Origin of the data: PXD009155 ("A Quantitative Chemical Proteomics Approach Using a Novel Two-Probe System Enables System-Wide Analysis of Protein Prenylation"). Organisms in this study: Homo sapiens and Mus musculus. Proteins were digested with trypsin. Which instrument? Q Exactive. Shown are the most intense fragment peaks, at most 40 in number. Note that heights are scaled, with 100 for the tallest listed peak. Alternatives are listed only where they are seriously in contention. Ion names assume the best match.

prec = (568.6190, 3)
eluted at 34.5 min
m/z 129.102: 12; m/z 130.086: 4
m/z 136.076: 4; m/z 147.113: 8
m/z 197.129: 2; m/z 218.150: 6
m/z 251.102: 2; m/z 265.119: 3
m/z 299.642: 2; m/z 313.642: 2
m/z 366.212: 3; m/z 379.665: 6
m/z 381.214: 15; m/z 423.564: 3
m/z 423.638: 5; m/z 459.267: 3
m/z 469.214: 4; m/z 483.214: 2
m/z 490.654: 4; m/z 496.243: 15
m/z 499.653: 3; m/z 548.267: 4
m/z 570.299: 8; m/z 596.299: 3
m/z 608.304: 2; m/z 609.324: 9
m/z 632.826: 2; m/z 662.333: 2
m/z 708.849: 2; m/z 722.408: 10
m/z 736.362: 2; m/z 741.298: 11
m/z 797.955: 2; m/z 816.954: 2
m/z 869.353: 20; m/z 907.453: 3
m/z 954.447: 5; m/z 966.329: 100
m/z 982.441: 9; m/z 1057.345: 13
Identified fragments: 147.11 [y1 +K], 218.15 [y2 +A], 381.21 [y3 +Y], 496.24 [y4 +N(deam)], 609.32 [y5 +L], 722.41 [y6 +L], 313.64 [b5(2+)], 741.30 [b6 +D], 869.35 [b7 +Q], 982.44 [b8 +L], 548.27 [b9(2+) +L], 129.10 [y1-H2O], 130.09 [y1-NH3], 483.21 [b8-NH3(2+)], 596.30 [b10-NH3(2+)], 954.45 [a8], 136.08 [immonium Y]
First choice: C(cam)KAEHDQLLLN(deam)YAK
Assignment confidence: 99%
Not ruled out: n/a
Modified residues: carbamidomethylation on C1 and deamidation on N11
Formula: C74H118N20O24S
Precursor mass error: +0.2 ppm
Taxon: Homo sapiens
Order not shown by the fragments: C1-H5